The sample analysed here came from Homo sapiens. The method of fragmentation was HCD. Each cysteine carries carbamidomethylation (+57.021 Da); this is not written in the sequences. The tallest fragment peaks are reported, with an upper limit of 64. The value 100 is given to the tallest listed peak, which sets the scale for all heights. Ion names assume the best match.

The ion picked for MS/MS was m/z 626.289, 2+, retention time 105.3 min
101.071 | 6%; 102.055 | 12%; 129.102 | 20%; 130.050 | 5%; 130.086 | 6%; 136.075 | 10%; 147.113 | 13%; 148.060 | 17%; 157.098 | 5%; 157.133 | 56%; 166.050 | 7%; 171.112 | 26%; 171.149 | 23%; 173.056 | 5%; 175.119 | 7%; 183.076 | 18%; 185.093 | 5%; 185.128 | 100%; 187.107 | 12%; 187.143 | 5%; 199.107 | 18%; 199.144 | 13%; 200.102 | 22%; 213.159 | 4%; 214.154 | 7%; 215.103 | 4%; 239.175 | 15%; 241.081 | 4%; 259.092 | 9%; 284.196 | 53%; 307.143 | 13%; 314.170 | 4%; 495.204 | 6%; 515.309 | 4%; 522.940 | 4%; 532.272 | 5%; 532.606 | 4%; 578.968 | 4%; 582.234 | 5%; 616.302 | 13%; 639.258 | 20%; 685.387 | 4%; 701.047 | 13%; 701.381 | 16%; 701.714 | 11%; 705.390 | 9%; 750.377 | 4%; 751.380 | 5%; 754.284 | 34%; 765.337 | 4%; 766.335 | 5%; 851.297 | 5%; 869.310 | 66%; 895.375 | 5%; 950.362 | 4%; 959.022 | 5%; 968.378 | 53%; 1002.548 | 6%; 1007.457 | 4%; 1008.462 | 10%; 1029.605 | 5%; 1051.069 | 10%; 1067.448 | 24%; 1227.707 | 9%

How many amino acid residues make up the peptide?
Number of residues: 12.

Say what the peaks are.
147.113 [y1], 307.143 [y2], 495.204 [y4], 582.234 [y5], 639.258 [y6], 754.284 [y7], 869.310 [y8], 968.378 [y9], 1067.448 [y10], 185.128 [b2], 284.196 [b3], 129.102 [y1-H2O], 130.086 [y1-NH3], 851.297 [y8-H2O], 950.362 [y9-H2O], 157.133 [a2], 171.149 [internal VV-CO], 173.056 [internal N[Deamidated]G], 187.107 [internal VD-CO], 199.144 [internal VV], 213.159 [internal LV], 215.103 [internal VD], 314.170 [internal VVD]

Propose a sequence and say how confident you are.
ALVVDN[Deamidated]GSGMCK - 99%

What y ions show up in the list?
y1, y2, y4, y5, y6, y7, y8, y9 and y10.

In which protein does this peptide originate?
Actin, cytoplasmic 1 (ACTB, P60709), residues 7 to 18; the same sequence is also encoded elsewhere (other genes: 1).

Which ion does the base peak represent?
m/z 185.128 is assigned as b2, that is, the first 2 residues (AL), charge 1+.

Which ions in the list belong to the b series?
b2 and b3.